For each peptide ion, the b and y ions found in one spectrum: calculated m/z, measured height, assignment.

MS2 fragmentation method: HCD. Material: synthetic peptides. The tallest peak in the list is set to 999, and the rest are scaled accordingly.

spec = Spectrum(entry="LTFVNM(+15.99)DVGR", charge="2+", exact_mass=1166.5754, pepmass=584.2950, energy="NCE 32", m_z=[175.119, 215.139, 232.140, 331.209, 354.161, 362.207, 403.695, 446.236, 477.229, 527.753, 593.271, 707.314, 806.383, 953.451, 1054.499], y=[310, 379, 158, 215, 94, 63, 99, 155, 192, 82, 149, 999, 508, 473, 157], ann=["y1", "b2", "y2", "y3", "y6(2+)", "b3", "y7(2+)", "y4", "y8(2+)", "y9(2+)", "y5", "y6", "y7", "y8", "y9"])

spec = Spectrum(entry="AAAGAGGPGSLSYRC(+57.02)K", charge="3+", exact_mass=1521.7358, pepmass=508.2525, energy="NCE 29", m_z=[136.074, 143.081, 147.113, 214.119, 271.140, 307.143, 342.177, 357.174, 399.199, 413.716, 456.220, 457.232, 463.245, 485.742, 534.269, 562.779, 591.290, 610.294, 626.308, 626.809, 655.320, 688.822, 690.838, 697.326, 713.340, 726.357, 810.410, 826.424, 913.456, 970.477, 1067.530, 1124.552, 1181.573, 1252.610], y=[7, 359, 20, 73, 82, 24, 27, 5, 6, 8, 3, 11, 26, 17, 358, 230, 818, 5, 41, 376, 999, 2, 945, 6, 128, 68, 2, 63, 38, 37, 61, 12, 15, 4], ann=["imm. Y", "b2", "y1", "b3", "b4", "y2", "b5", "y5(2+)", "b6", "y6(2+)", "b7", "y7(2+)", "y3", "y8(2+)", "y9(2+)", "y10(2+)", "y11(2+)", "b9", "y4", "y12(2+)", "y13(2+)", "b15(2+)", "y14(2+)", "b10", "y5", "y15(2+)", "b11", "y6", "y7", "y8", "y9", "y10", "y11", "y12"])

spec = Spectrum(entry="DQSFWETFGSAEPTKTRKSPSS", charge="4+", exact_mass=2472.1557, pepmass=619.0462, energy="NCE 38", m_z=[106.050, 193.082, 221.126, 244.093, 290.135, 331.125, 377.167, 496.280, 544.807, 609.328, 644.846, 661.363, 664.273, 688.362, 716.873, 762.410, 790.407, 840.931, 890.505, 905.453, 991.553, 998.492, 1088.606], y=[452, 89, 219, 481, 268, 93, 69, 66, 914, 221, 214, 101, 142, 346, 999, 170, 669, 320, 98, 179, 200, 74, 530], ann=["y1", "y2", "y6(3+)", "b2", "y3", "b3", "y4", "y9(2+)", "y10(2+)", "y11(2+)", "y12(2+)", "y6", "b5", "y13(2+)", "y14(2+)", "y7", "y15(2+)", "y16(2+)", "y8", "y17(2+)", "y9", "y18(2+)", "y10"])

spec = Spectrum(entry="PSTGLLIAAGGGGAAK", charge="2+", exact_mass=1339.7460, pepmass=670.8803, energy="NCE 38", m_z=[147.113, 185.092, 218.150, 286.140, 289.187, 343.161, 346.208, 403.230, 456.245, 460.251, 517.273, 569.329, 588.310, 659.347, 682.413, 753.451, 772.431, 885.515, 998.599, 1055.621, 1156.668, 1243.700], y=[227, 367, 257, 131, 119, 482, 183, 233, 449, 267, 655, 228, 603, 999, 51, 19, 586, 360, 48, 92, 74, 71], ann=["y1", "b2", "y2", "b3", "y3", "b4", "y4", "y5", "b5", "y6", "y7", "b6", "y8", "y9", "b7", "b8", "y10", "y11", "y12", "y13", "y14", "y15"])

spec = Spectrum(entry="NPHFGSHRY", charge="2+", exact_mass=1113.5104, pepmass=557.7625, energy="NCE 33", m_z=[182.081, 212.103, 338.182, 349.162, 383.685, 452.215, 467.226, 475.241, 500.741, 562.273, 619.295, 766.363, 903.422], y=[460, 13, 32, 53, 29, 999, 22, 28, 156, 24, 483, 724, 159], ann=["y1", "b2", "y2", "b3", "y6(2+)", "y7(2+)", "b8(2+)", "y3", "y8(2+)", "y4", "y5", "y6", "y7"])

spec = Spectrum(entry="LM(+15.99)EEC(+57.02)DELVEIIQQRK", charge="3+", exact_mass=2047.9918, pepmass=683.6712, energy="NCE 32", m_z=[147.113, 261.127, 303.214, 336.711, 390.169, 393.253, 431.272, 457.775, 507.309, 519.212, 559.331, 563.851, 628.372, 672.415, 685.886, 765.901, 785.499, 794.270, 830.422, 894.943, 914.542, 923.312, 968.461, 1013.610, 1036.396, 1126.694, 1255.737, 1370.764], y=[163, 406, 90, 63, 133, 116, 198, 186, 136, 115, 579, 73, 176, 745, 160, 445, 558, 60, 341, 793, 999, 172, 142, 528, 83, 168, 58, 63], ann=["y1", "b2", "y2", "y5(2+)", "b3", "y6(2+)", "y3", "y7(2+)", "y8(2+)", "b4", "y4", "y9(2+)", "y10(2+)", "y5", "y11(2+)", "y12(2+)", "y6", "b6", "y13(2+)", "y14(2+)", "y7", "b7", "y15(2+)", "y8", "b8", "y9", "y10", "y11"])